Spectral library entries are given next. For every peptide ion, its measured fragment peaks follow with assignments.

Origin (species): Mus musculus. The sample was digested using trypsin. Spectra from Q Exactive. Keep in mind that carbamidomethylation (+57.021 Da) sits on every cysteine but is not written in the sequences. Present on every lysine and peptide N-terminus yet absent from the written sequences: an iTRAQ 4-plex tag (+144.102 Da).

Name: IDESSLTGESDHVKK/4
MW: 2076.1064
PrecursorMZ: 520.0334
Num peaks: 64
110.071 146 imm(H)
136.076 73
145.109 274 tag ion
150.059 66
159.077 98 TG internal
163.119 123
175.119 235
194.637 122
228.183 91
246.157 89
251.106 89
258.194 103 b1
281.051 91
282.051 95
291.215 617 y1
299.061 70
301.199 61
331.743 88 y3++
345.227 65 a2
357.189 251
373.221 234 b2
388.268 999
400.273 659 y4++
402.246 66
405.302 70
419.309 62
457.787 85 y5++
487.821 114
492.261 65
501.303 348 y6++
502.263 251 b3
502.318 223
508.289 94
515.227 62
532.255 127
556.819 74 y7-H2O++
563.412 239 y2
565.824 121 y7++
571.284 238 b4-H2O
585.329 75 y8-H2O++
589.295 220 b4
594.335 595 y8++
619.263 140
635.854 118 y9-H2O++
640.307 194
644.859 526 y9++
655.438 76
658.317 540 b5-H2O
662.481 142 y3
676.327 324 b5
690.301 196
695.319 132
717.355 63
771.402 106 b6-H2O
794.388 168
799.541 71 y4
832.379 116
889.402 378
894.517 84
895.435 477
1029.496 88
1043.560 78
1057.492 177
1144.606 78
Match confidence: 99%

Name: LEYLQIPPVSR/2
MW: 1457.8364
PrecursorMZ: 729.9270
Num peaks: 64
110.071 479
120.081 444
129.102 228
133.043 135
136.076 999 imm(Y)
145.108 839 tag ion
149.615 141
149.638 204
158.092 163 y1-NH3
159.092 267
163.119 116
175.119 741 y1
199.108 184
216.146 123
226.118 156
227.102 368
230.198 255 a1
233.129 183
246.156 138
247.111 165
258.193 497 b1
261.156 133
275.139 121
291.215 742
294.181 178 PPV internal
335.699 585
340.186 290
349.696 322
386.251 133
387.236 355 b2
404.298 279
409.233 165
423.229 171
438.270 149
458.245 323
490.767 184
495.292 182
508.337 132
522.304 223 a3
533.321 150
538.298 461 y5-NH3
550.300 571 b3
555.325 857 y5
571.333 196
581.377 214
590.378 197
663.384 229 b4
668.408 242 y6
771.406 176
779.441 142 y7-NH3
791.442 321 b5
796.468 297 y7
817.456 142
889.532 117
909.552 297 y8
1051.560 152
1072.611 294 y9
1079.551 129
1184.628 141 y10-NH3
1201.653 225 y10
1202.653 231 y10 iso1
1314.598 117
1314.734 278
1315.765 248
Match confidence: 99%

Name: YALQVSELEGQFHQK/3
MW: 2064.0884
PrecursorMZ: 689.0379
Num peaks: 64
101.071 87 imm(Q)
102.055 82 imm(E)
110.071 161 imm(H)
120.081 156 imm(F)
136.076 124 imm(Y)
145.108 276 tag ion
163.119 62
175.119 228
186.087 72 GQ internal
199.071 70 SE-H2O internal
215.138 70 EL-CO internal
217.082 121 SE internal
228.134 58 QV internal
232.140 74
235.107 62
242.150 125 LQ internal
243.134 79 EL internal
258.193 75
274.188 93 y1-NH3
278.669 122 y3++
285.134 60 FH internal
291.215 553 y1
308.172 164 b1
347.168 999
379.210 210 b2
394.723 58
401.263 167 y2-H2O
402.246 344 y2-NH3
404.300 82
418.241 111
419.243 118
419.273 363 y2
444.744 77 y6++
446.236 691
447.240 991
464.298 137 a3
476.211 109
477.215 152
492.294 406 b3
501.316 75
509.320 87
532.327 168
538.203 79
556.333 346 y3
559.320 182
560.324 798
576.285 91
592.360 92 a4
620.352 624 b4
661.375 92
667.769 60
700.396 84
703.401 178 y4
719.422 247 b5
788.443 150 b6-H2O
806.453 70 b6
888.481 236 y6
917.484 132 b7-H2O
935.497 163 b7
999.529 78
1017.526 127 y7
1130.602 61 y8
1234.681 80
1346.682 75 y10
Match confidence: 99%

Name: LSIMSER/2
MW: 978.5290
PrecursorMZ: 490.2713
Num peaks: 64
102.055 31 imm(E)
104.053 34 imm(M)
110.071 246
112.087 40 imm(R-NH3)
120.081 75
136.076 117
145.108 417 tag ion
145.114 45
156.077 357
158.092 114 y1-NH3
159.092 140
163.119 32
173.129 45
175.119 534 y1
189.087 30
201.124 74
202.130 52
217.082 65
230.198 96 a1
258.193 135 b1
269.124 54
280.178 30
287.135 50 y2-NH3
291.215 235
296.197 88
304.162 41 y2
308.173 106
315.215 53
327.215 31 b2-H2O
345.225 101 b2
356.156 44
362.252 222
374.167 135 y3-NH3
388.267 250
391.194 65 y3
421.257 38
430.315 80 a3
440.299 60 b3-H2O
450.283 35
458.310 183 b3
464.206 58
477.280 43
478.279 85
481.266 38 p-H2O++
505.208 101 y4-NH3
522.234 164 y4
535.300 71
536.303 75
574.371 31
589.351 60 b4
618.338 37
619.343 85
624.348 69
635.319 131 y5
658.372 57 b5-H2O
676.384 30 b5
704.340 37 y6-H2O
722.351 780 y6
723.419 79
805.425 37 b6
817.424 85
834.519 34
835.435 999
836.504 41
Match confidence: 99%

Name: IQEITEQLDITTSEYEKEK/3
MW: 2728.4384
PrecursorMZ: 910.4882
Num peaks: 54
120.081 150
131.738 93
136.076 331 imm(Y)
138.055 107
145.109 713 tag ion
156.646 102
158.092 108
171.112 124
174.135 129
175.119 502
183.149 171
185.093 150
194.027 140
201.123 179
213.087 118
215.139 124
223.989 112
230.197 151 a1
246.156 156
258.193 245 b1
272.576 143
291.215 774 y1
356.213 143
359.156 198 TEQ internal
373.218 134
386.251 165 b2
402.212 212
405.227 250
477.313 169
482.895 142
501.281 164
515.295 999 b3
531.253 397
600.390 150
614.766 275
615.264 689
628.380 655 b4
635.300 138
692.451 269 y3
711.417 204 b5-H2O
717.379 185
729.425 255 b5
774.592 159
821.501 147 y4
858.475 208 b6
874.366 217
941.414 380
973.444 176
1200.638 202 y7
1229.518 173
1258.883 141
1301.683 153 y8
1402.735 228 y9
1754.377 159
Match confidence: 99%